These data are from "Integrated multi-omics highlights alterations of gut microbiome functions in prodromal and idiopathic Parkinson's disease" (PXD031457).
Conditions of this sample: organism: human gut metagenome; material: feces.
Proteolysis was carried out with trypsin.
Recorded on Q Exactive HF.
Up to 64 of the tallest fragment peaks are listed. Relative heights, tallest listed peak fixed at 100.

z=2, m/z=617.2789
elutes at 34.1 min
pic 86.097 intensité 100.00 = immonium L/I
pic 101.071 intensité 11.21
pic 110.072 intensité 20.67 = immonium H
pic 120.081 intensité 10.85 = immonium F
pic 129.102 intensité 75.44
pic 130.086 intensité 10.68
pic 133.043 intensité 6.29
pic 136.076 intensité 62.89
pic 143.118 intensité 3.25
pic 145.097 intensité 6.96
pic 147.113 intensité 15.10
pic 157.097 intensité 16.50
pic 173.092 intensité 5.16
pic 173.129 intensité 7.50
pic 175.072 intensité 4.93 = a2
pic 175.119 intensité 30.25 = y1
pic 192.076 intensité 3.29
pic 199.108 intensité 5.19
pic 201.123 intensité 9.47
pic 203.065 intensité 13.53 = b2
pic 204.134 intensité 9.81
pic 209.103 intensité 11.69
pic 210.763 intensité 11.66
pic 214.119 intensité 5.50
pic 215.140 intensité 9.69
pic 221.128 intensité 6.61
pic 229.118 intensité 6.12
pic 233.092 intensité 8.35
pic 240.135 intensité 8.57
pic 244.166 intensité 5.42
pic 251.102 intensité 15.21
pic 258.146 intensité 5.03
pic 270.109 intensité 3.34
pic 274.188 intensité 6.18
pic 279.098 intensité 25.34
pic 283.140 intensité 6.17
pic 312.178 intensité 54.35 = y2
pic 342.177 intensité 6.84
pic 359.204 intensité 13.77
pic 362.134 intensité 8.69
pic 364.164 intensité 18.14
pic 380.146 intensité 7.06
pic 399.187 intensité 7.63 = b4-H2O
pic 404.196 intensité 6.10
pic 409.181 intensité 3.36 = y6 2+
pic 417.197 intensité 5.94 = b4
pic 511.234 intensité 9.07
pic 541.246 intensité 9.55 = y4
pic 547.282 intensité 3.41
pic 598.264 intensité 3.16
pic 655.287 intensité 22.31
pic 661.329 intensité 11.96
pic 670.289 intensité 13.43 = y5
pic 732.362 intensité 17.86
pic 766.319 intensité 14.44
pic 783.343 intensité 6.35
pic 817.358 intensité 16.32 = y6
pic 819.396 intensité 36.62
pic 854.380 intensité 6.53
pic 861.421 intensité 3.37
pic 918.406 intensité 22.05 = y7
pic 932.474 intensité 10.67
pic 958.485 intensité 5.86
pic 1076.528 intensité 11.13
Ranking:
1. SDITFENDHR	near certain
Modifications: none | Formula: C51H76N16O20 | Precursor error: +0.9 ppm | Explained intensity: 34% | Bond coverage: 7 of 9